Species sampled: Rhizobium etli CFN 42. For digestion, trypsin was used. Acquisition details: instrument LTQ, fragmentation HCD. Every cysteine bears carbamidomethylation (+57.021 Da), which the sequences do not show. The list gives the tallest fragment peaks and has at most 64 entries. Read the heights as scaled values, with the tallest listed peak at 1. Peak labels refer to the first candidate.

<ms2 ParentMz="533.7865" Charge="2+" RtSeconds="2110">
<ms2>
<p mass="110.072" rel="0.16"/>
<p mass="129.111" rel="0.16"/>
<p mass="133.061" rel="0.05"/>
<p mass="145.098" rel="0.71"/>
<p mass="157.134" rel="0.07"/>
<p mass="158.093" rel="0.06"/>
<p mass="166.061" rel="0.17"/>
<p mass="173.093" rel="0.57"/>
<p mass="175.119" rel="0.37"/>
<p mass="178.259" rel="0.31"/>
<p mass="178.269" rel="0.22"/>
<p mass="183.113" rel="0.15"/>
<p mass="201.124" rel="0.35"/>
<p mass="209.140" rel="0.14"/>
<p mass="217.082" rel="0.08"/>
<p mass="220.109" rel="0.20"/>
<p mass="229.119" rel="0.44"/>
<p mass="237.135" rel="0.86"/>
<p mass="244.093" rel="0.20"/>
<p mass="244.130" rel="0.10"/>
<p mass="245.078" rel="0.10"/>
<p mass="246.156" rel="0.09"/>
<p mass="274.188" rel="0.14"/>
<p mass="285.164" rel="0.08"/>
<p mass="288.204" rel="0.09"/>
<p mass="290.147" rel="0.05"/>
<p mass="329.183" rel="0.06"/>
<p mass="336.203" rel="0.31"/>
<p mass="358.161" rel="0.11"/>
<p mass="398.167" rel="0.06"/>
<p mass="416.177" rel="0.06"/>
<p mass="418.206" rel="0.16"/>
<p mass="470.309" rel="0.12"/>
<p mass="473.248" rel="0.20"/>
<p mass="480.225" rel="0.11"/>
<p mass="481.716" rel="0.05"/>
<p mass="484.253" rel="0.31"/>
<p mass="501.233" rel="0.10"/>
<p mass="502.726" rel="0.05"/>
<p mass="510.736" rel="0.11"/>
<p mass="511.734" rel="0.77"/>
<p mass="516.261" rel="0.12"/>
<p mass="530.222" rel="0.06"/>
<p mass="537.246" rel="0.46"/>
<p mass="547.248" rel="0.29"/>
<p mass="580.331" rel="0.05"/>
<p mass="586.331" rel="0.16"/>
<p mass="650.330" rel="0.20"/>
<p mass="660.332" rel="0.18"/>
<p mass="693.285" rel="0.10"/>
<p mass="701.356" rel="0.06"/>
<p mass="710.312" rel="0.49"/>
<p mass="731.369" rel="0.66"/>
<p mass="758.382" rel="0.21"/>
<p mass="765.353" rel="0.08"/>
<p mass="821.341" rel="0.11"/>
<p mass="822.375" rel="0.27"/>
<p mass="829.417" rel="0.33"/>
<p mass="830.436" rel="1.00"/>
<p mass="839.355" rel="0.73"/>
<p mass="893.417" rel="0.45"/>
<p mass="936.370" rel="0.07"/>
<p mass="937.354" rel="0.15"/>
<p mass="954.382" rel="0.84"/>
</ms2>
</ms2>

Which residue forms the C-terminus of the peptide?
Residue: arginine (R).

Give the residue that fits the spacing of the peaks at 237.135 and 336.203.
Observed 99.068, residue mass 99.068, matched to valine (V).

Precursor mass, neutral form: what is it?
The value is 1065.558 Da, the product of (m/z − 1.00728) and 2.

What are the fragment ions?
110.072 → imm. H
158.093 → y1-NH3+
175.119 → y1+
209.140 → a2+
237.135 → b2+
274.188 → y2+
336.203 → b3+
484.253 → y9++
660.332 → y6+
731.369 → y7+
830.436 → y8+

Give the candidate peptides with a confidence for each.
* VHVAGEAEVR (99%)
Probable co-eluting peptide: TAAGDLGGTM(ox)R (2+), giving b2+ 173.093, b3+ 244.130, b5+ 416.177, y4+ 480.225, y5+ 537.246, y6+ 650.330, y7+ 765.353, y8+ 822.375, y9+ 893.417